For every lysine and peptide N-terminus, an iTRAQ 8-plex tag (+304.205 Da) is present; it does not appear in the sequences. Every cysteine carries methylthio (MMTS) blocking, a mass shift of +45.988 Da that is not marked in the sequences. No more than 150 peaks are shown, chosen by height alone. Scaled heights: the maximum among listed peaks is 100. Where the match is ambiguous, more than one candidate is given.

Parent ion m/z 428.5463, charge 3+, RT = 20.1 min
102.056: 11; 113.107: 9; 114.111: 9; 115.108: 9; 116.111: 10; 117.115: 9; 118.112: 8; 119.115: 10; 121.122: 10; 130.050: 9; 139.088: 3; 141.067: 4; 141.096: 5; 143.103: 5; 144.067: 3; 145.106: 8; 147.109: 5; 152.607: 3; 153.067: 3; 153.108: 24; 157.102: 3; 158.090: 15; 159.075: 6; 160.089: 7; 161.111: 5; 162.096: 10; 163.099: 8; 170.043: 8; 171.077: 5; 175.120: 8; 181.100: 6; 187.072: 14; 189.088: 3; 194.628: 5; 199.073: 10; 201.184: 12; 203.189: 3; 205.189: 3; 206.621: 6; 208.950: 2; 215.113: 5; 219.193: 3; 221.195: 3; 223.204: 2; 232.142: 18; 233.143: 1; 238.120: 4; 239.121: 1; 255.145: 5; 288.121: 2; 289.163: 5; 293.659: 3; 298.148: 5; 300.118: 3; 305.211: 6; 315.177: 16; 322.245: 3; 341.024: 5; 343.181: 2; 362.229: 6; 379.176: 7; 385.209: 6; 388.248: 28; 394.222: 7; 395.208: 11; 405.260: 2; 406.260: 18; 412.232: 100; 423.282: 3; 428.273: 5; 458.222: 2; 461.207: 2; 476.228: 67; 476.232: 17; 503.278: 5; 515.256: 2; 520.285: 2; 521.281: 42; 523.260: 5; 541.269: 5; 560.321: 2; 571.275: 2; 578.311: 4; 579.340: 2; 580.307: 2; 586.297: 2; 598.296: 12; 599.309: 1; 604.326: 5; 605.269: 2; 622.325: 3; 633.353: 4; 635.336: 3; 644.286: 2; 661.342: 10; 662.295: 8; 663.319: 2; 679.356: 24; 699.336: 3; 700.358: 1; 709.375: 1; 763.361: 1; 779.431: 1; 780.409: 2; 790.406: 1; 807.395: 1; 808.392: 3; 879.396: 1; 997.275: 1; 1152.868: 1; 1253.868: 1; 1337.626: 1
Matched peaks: {"102.056": "E immonium", "113.107": "reporter ion", "114.111": "reporter ion", "115.108": "reporter ion", "116.111": "reporter ion", "117.115": "reporter ion", "118.112": "reporter ion", "119.115": "reporter ion", "121.122": "reporter ion", "158.090": "y1-NH3", "175.120": "y1", "215.113": "y2-NH3", "232.142": "y2", "233.143": "y2 iso1", "288.121": "internal TGE", "305.211": "intact tag", "315.177": "y3-CH4SO", "379.176": "y3", "406.260": "b1", "412.232": "y4-CH4SO", "476.228": "y4", "503.278": "b2-H2O", "521.281": "b2", "541.269": "y5-CH4SO", "598.296": "y6-CH4SO", "604.326": "b3-H2O", "605.269": "y5", "622.325": "b3", "644.286": "y6-H2O", "661.342": "b4-H2O", "662.295": "y6", "679.356": "b4", "699.336": "y7-CH4SO", "808.392": "b5"}
Candidate: TDTGEPM[Oxidation]GR
Reliability: near certain
Calculated mass: 1282.6130 Da
Precursor mass error: +3.2 ppm
Bond coverage: 8 of 8
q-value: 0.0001
From protein: Heat shock protein HSP 90-alpha (HSP90AA1, P07900)
Species: Homo sapiens
Observed mass: 1282.617 Da
Stretches of unproven order: none

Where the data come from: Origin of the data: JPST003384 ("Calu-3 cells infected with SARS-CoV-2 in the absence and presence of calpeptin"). The sample was taken from Homo sapiens. Sample details: strain: Calu-3; material: cells. Protein cleavage by trypsin. Recorded on TripleTOF 5600.